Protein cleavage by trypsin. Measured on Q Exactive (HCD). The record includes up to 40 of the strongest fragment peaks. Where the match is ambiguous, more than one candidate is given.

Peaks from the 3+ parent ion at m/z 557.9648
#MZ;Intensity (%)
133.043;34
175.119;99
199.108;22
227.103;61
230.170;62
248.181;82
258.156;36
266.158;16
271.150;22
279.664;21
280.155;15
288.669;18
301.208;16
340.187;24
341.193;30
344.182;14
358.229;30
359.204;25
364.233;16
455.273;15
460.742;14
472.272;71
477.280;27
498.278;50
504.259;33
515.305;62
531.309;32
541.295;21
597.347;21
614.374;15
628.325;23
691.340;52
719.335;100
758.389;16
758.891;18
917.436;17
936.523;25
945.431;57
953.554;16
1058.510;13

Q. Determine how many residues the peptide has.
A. 13 residues in total.

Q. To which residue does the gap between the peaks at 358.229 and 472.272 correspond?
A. gap=114.043; residue=asparagine (N); residue mass=114.043

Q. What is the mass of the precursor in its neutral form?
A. The neutral mass is 1670.873 Da, from (m/z − 1.00728) × 3.

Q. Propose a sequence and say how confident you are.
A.
1. (tmt)-AGNSC(cam)PELVPSRR (0.99)

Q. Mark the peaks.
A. b5 719.335, y1 175.119, b3 472.272, y4 515.305, whole tag 230.170, int. PE 227.103, b7 945.431, a5 691.340, y4-NH3 498.278, y4^2+ 258.156, immonium C(cam) 133.043, b2 358.229, int. PSR 341.193, y8^2+ 477.280, y8-NH3 936.523, int. PEL 340.187, int. PE-CO 199.108, y5-NH3 597.347, b4-H2O 541.295, a7 917.436, y6^2+ 364.233, b1 301.208, y8 953.554, y5 614.374, b8 1058.510

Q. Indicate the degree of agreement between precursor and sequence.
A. The m/z calculates to 557.9648, so the error is 0.0 ppm.